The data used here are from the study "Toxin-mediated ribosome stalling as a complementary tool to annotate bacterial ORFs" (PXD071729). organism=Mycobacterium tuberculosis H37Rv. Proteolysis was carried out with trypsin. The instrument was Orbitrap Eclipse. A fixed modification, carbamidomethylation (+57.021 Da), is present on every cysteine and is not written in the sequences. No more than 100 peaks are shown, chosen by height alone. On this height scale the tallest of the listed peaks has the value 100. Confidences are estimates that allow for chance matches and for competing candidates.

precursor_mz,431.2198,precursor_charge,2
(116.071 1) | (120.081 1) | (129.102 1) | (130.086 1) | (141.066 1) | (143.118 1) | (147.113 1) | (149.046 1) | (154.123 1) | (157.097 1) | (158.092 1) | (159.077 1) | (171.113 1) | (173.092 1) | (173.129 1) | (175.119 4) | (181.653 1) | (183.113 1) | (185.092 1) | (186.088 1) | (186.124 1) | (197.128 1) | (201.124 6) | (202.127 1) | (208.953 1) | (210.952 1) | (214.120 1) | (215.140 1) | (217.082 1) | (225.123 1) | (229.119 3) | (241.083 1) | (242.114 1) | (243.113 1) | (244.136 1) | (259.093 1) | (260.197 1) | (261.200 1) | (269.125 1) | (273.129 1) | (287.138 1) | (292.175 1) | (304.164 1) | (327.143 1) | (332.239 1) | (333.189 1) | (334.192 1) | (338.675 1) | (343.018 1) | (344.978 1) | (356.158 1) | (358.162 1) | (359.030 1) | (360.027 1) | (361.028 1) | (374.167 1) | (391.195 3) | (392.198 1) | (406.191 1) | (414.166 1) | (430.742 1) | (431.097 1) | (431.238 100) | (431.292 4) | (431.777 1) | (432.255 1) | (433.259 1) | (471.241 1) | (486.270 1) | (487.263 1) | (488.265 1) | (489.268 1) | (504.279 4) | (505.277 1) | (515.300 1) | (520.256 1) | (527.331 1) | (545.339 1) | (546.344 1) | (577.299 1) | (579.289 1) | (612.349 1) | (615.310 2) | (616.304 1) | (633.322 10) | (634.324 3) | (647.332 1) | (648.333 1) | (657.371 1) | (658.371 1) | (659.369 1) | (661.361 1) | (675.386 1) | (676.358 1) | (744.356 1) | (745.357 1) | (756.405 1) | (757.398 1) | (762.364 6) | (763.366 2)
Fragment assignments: 158.092 (y1-NH3), 175.119 (y1), 201.124 (a2), 202.127 (a2 isotope), 217.082 (internal SE), 229.119 (b2), 241.083 (internal EE-H2O), 259.093 (internal EE), 287.138 (y2-NH3), 304.164 (y2), 358.162 (b3), 374.167 (y3-NH3), 391.195 (y3), 392.198 (y3 isotope), 471.241 (b4), 486.270 (y4-H2O), 504.279 (y4), 615.310 (y5-H2O), 633.322 (y5), 634.324 (y5 isotope), 744.356 (y6-H2O), 745.357 (y6-H2O isotope), 762.364 (y6), 763.366 (y6 isotope)
Putative peptide: VEELSER
Assignment confidence: 99%
Mods: none | Elemental formula: C35H60N10O15 | Calculated monoisotopic mass: 860.4240 Da | Precursor error: +1.3 ppm | Bonds covered: 6 of 6 | From protein: Multidomain regulatory protein Rv1364c (Rv1364c, P9WLZ7) | Location: 144-150 | Protein's organism: Mycobacterium tuberculosis | Precursor neutral mass: 860.425 Da